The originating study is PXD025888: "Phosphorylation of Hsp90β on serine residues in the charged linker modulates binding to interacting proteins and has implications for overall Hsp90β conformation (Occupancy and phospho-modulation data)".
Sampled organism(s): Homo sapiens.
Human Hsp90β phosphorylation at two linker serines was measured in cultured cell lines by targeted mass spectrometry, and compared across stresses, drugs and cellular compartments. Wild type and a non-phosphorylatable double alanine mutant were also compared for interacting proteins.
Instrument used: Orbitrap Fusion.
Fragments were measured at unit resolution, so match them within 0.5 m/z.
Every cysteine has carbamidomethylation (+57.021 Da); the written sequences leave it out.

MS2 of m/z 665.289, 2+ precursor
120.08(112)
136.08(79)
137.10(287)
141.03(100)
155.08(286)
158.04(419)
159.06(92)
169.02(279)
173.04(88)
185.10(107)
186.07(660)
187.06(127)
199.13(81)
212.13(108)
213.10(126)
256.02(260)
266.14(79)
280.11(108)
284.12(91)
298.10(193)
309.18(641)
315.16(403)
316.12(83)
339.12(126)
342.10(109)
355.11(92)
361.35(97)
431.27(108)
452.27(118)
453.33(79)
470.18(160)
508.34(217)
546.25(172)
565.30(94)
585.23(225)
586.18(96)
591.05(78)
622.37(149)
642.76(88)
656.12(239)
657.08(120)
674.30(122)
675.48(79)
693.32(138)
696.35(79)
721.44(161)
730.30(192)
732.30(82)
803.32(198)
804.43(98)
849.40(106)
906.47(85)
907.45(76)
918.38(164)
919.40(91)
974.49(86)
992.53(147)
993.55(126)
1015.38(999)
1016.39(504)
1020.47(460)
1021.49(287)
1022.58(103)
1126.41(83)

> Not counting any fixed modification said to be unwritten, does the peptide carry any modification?
Yes. Modification list: a heavy SILAC label on K11.

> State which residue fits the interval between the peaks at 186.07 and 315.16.
The step is 129.09; glutamate (E) has residue mass 129.04 and matches it.

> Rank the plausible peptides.
NAEPDEQDFEK(+8.01) 99%

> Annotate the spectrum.
120.08 imm(F), 137.10 y1-18, 155.08 y1, 158.04 a2, 169.02 b2-17, 186.07 b2, 266.14 y2-18, 284.12 y2, 298.10 b3-17, 315.16 b3, 431.27 y3, 508.34 y8^2, 546.25 y4, 674.30 y5, 803.32 y6, 804.43 y6 M+1, 918.38 y7, 919.40 y7 M+1, 1015.38 y8, 1016.39 y8 M+1, 1126.41 y9-18

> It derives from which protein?
Elongin-A (ELOA, Q14241), residues 81 to 91.

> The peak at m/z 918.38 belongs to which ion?
The peak at m/z 918.38 is y7: the last 7 residues (DEQDFEK), charge 1+.

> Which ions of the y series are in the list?
y1, y2, y3, y4, y5, y6, y7 and y8.

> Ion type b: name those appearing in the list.
b2 and b3.